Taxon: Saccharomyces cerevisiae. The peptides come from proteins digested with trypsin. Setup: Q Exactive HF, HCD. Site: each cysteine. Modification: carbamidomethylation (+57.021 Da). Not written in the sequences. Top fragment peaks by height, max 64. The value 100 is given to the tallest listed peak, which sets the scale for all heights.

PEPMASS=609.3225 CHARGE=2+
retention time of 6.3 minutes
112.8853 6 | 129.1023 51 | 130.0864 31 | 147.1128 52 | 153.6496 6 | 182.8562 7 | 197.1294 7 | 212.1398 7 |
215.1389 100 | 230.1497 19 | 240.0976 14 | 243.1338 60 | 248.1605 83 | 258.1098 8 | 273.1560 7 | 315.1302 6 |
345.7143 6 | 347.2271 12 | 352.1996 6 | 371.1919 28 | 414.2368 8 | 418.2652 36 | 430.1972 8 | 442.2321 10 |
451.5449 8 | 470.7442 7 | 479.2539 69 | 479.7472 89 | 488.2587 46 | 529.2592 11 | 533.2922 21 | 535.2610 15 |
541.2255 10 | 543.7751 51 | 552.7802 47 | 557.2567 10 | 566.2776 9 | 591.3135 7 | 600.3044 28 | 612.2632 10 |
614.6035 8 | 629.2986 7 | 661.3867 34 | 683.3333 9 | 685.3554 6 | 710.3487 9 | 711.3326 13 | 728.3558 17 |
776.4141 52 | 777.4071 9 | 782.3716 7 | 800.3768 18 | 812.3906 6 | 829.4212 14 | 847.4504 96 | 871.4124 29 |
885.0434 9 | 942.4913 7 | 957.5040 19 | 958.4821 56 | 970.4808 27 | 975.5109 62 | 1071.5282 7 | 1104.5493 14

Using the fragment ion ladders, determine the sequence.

Converting the precursor at m/z 609.3225 (2+) to neutral mass gives 1216.630 Da.

y ladder as read from the C-terminus, with water plus a proton (19.018) as the base:
y1 147.1128: +128.0950 = K
y2 248.1605: +101.0477 = T
y3 347.2271: +99.0666 = V
y4 418.2652: +71.0381 = A
y5 533.2922: +115.0270 = D
y6 661.3867: +128.0945 = K
y7 776.4141: +115.0274 = D
y8 847.4504: +71.0363 = A
y9 975.5109: +128.0605 = Q
y10 1104.5493: +129.0384 = E
Taking the last y ion from MH+ leaves 113.09 = L/I

Start at 1.007 (a proton) and follow the b series from the N-terminus:
b2 243.1338: +242.1265 = possibly E + L/I, or K + N (order not shown)
b3 371.1919: +128.0581 = Q
b4 442.2321: +71.0402 = A
b5 557.2567: +115.0246 = D
b6 685.3554: +128.0987 = K
b7 800.3768: +115.0214 = D
b8 871.4124: +71.0356 = A
b9 970.4808: +99.0684 = V
b10 1071.5282: +101.0474 = T
Going from the last b ion to the whole peptide (MH+ minus water): 128.10 = K

The match is LEQADKDAVTK (calculated mass 1216.630 Da). Caveat: nothing in these steps tells L from I.

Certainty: 0.99
Peak annotations: y1 at 147.1128, y2 at 248.1605, y3 at 347.2271, y4 at 418.2652, y5 at 533.2922, y6 at 661.3867, y7 at 776.4141, y8 at 847.4504, y9 at 975.5109, y9^2 at 488.2587, y10 at 1104.5493, y10^2 at 552.7802, b2 at 243.1338, b3 at 371.1919, b4 at 442.2321, b5 at 557.2567, b6 at 685.3554, b7 at 800.3768, b8 at 871.4124, b9 at 970.4808, b10 at 1071.5282, y1-18 at 129.1023, y1-17 at 130.0864, y2-18 at 230.1497, y9-18 at 957.5040, y9-17 at 958.4821, y9-18^2 at 479.2539, y9-17^2 at 479.7472, y10-18^2 at 543.7751, b7-18 at 782.3716, a2 at 215.1389, a4 at 414.2368, a5 at 529.2592, a9 at 942.4913, internal EQ-18 at 240.0976, internal EQ at 258.1098, internal QAD at 315.1302